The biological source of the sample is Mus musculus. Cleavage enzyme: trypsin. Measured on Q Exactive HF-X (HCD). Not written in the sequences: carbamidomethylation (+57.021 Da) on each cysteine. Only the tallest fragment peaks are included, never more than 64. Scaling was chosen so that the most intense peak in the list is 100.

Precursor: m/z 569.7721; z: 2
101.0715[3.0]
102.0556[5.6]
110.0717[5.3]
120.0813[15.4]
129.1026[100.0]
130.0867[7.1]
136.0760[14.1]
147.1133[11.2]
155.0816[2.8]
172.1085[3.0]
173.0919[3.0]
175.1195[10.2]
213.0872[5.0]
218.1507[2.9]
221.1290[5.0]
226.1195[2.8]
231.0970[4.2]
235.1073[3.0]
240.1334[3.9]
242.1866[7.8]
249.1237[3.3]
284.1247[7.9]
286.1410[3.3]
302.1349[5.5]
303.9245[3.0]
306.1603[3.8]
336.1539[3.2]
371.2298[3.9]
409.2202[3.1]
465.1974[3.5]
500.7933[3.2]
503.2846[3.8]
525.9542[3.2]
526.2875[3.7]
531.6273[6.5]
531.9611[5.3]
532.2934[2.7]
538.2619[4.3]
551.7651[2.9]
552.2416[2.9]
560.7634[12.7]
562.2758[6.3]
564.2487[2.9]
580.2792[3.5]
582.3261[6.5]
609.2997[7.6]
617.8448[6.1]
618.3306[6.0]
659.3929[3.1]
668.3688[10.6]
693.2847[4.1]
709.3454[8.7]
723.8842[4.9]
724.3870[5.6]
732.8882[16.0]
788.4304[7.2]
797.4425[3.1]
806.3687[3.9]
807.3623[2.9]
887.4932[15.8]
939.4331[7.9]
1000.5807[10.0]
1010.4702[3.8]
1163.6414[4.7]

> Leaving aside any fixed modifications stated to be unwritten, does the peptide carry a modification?
None.

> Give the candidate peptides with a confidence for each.
QATEFCVQR, 0.99

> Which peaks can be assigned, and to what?
175.1195 = y_1+; 562.2758 = y_4+; 709.3454 = y_5+; 939.4331 = y_7+; 1010.4702 = y_8+; 284.1247 = b_3-NH3+; 101.0715 = a_1+; 172.1085 = a_2+; 560.7634 = parent-H2O++; 102.0556 = immonium E; 120.0813 = immonium F
Likely interfering peptide: LKETAYIVERPSTAK (3+, m/z 569.32): 147.1133 = y_1+; 218.1507 = y_2+; 242.1866 = b_2+; 371.2298 = b_3+; 503.2846 = y_5+; 788.4304 = y_7+; 887.4932 = y_8+; 1000.5807 = y_9+; 1163.6414 = y_10+